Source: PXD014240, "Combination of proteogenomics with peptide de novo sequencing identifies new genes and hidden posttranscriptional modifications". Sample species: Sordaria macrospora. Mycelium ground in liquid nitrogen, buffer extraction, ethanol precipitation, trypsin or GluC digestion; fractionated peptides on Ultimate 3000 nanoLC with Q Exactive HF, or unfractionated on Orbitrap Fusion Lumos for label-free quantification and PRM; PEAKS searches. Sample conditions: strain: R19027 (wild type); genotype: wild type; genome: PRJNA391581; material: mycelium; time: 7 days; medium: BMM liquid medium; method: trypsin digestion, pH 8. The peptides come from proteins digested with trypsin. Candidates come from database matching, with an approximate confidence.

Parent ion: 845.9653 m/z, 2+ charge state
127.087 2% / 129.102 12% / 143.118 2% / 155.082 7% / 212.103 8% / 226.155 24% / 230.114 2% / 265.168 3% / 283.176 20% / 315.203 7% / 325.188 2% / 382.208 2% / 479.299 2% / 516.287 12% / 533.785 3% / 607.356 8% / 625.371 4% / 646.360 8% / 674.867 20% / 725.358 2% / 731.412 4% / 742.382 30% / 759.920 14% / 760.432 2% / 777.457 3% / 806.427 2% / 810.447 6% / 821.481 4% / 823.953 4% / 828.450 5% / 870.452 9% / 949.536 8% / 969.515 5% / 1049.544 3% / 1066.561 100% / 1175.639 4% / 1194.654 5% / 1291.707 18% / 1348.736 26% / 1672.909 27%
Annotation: 516.287 y_5+ | 742.382 y_7+ +PE | 870.452 y_8+ +Q | 969.515 y_9+ +V | 1066.561 y_10+ +P | 533.785 y_10++ | 1194.654 y_11+ +K | 1291.707 y_12+ +P | 646.360 y_12++ | 1348.736 y_13+ +G | 674.867 y_13++ | 731.412 y_14++ +I | 759.920 y_15++ +G | 810.447 y_16++ +T | 230.114 b_3+ +ATG | 625.371 b_7+ | 821.481 b_9+ +PV | 949.536 b_10+ +Q | 1175.639 b_12+ +PE | 725.358 y_7-NH3+ | 1049.544 y_10-NH3+ | 155.082 b_2-H2O+ | 212.103 b_3-H2O+ | 325.188 b_4-H2O+ | 382.208 b_5-H2O+ | 607.356 b_7-H2O+ | 226.155 int PK | 283.176 int GPK
Peptide call: ATGIGPKPVQPEGLNGR - 0.99
Mods: none | Precursor mass error: -0.1 ppm | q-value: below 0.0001 | Precursor neutral mass: 1689.916 Da | Order taken from the database: P11-E12, G13-R17